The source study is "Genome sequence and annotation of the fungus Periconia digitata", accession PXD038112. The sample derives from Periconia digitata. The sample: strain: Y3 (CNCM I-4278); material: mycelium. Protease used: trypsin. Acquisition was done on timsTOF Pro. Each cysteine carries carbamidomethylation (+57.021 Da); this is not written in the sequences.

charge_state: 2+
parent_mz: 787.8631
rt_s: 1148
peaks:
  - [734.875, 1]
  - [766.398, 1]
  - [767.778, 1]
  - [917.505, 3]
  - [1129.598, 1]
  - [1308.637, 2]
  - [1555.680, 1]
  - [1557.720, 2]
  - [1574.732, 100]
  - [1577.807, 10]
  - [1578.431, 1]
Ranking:
* HEEELNSAIVYDR (confidence 60%)
Measured neutral mass: 1573.712 Da
Fragment assignments: y11 at 1308.637